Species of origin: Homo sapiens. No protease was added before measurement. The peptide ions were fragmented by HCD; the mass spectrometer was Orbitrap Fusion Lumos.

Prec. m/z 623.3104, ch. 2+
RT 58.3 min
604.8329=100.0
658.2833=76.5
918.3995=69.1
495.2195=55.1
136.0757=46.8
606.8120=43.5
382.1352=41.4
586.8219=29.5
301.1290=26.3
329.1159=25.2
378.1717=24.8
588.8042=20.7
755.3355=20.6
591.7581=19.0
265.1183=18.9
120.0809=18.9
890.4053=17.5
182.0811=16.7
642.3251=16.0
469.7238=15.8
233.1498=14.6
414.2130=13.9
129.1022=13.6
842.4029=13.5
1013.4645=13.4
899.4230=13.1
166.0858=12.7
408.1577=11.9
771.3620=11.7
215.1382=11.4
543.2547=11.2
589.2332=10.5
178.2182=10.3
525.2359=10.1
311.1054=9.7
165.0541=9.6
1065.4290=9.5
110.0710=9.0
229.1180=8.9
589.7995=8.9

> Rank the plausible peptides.
YHLEVEAGNTL
Probability correct: 0.99

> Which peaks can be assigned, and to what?
136.0757	imm(Y)
301.1290	b2
642.3251	b5
233.1498	y2
414.2130	b3
842.4029	b7
1013.4645	b9
899.4230	b8
771.3620	b6
215.1382	y2-H2O
543.2547	b4
110.0710	imm(H)
Probably mixed in: DEHIYPYM[Oxidation]Y/2 at m/z 623.76, with y1 182.0811, y2 329.1159, b3 382.1352, b4 495.2195, y4 589.2332, b5 658.2833, b6 755.3355, b7 918.3995, b8 1065.4290